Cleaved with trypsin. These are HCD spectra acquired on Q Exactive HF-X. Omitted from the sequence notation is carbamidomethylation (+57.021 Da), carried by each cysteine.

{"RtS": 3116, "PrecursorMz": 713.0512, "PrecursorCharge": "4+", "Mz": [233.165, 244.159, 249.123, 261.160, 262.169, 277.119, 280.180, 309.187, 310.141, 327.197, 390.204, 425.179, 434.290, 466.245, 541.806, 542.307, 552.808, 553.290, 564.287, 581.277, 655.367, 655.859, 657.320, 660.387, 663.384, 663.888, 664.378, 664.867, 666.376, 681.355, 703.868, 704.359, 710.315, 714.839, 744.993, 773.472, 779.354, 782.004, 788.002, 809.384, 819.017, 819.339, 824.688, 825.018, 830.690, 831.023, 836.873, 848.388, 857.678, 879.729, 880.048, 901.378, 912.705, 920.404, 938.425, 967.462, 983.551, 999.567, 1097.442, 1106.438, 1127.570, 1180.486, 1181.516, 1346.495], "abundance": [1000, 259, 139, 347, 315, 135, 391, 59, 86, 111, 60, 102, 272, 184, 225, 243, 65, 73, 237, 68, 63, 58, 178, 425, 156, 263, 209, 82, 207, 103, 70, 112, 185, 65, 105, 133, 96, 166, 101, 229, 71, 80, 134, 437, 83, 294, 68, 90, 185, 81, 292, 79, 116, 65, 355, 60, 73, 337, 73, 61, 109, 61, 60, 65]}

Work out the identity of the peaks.
| m/z | ion |
|---|---|
| 280.180 | y2 +EK[Label:2H(4)] |
| 466.245 | y4 +AD |
| 581.277 | y5 +D |
| 710.315 | y6 +E |
| 809.384 | y7 +V |
| 938.425 | y8 +E |
| 1127.570 | y10 +GK[Label:2H(4)] |
| 564.287 | y10++ |
| 657.320 | y12++ +AD |
| 714.839 | y13++ +D |
| 779.354 | y14++ +E |
| 836.873 | y15++ +D |
| 912.705 | y23+++ |
| 261.160 | b2 +LF |
| 390.204 | b3 +E |
| 262.169 | y2-H2O |
| 1181.516 | y21-H3PO4++ |
| 233.165 | a2 |

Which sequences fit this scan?
LFEES[Phospho]DDK[Label:2H(4)]EDEDADGK[Label:2H(4)]EVEDADEK[Label:2H(4)] 0.99